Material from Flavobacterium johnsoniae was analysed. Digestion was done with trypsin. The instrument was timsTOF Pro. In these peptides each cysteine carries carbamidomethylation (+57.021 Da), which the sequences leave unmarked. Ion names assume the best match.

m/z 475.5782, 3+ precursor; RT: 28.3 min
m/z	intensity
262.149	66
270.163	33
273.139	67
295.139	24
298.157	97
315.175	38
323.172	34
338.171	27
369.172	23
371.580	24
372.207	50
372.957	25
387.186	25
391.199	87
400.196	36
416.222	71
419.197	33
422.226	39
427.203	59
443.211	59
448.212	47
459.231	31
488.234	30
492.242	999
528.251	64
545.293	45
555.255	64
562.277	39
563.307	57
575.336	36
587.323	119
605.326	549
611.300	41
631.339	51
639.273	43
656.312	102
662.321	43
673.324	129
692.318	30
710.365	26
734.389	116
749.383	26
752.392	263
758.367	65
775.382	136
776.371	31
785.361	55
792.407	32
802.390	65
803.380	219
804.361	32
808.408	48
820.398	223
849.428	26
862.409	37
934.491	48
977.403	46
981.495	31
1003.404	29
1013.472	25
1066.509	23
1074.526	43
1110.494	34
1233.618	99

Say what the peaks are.
262.15: y2, 273.14: b4^2+, 298.16: b2-NH3, 391.20: y3, 416.22: a3, 427.20: b3-NH3, 492.24: y4, 528.25: b4-NH3, 587.32: y5-H2O, 605.33: y5, 611.30: y10-NH3^2+, 656.31: b5-NH3, 673.32: b5, 734.39: y6-H2O, 752.39: y6, 792.41: a6, 802.39: b6-H2O, 803.38: b6-NH3, 820.40: b6, 981.50: y8

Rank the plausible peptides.
  WKETQFLTESR [firm, 99%]